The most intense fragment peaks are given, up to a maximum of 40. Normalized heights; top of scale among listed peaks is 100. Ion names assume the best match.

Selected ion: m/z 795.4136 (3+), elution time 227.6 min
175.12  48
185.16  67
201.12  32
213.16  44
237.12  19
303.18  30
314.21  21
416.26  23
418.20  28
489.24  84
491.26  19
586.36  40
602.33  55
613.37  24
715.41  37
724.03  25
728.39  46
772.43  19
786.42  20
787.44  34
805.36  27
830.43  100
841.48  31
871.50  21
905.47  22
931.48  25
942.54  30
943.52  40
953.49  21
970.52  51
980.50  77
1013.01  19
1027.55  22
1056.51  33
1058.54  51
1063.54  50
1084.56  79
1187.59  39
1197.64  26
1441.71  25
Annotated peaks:
y_1 +R: 175.12
y_3 +NE: 418.20
y_4 +A: 489.24
y_5 +I: 602.33
y_6 +L: 715.41
y_7 +D: 830.43
y_8 +I: 943.52
y_9 +D: 1058.54
y_10 +E: 1187.59
b_5: 613.37
b_6 +D: 728.39
b_7 +L: 841.48
b_8 +E: 970.52
b_9 +G: 1027.55
b_10 +G: 1084.56
b_11 +L: 1197.64
b_13 +ED: 1441.71
b_8-NH3: 953.49
Top candidate: RTEILDLEGGLEDIDLIANER (confidence 99%)
Elemental formula: C101H170N28O38; Monoisotopic mass: 2383.2231 Da; Mass error: -1.7 ppm; Explained intensity: 54%; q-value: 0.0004; Measured neutral mass: 2383.219 Da

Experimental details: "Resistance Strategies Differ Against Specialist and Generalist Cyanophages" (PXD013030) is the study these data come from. Experimental condition: organism: Synechococcus; treatment: cyanophage infection. The peptides result from digestion with trypsin. Instrument: Q Exactive; fragmentation: HCD.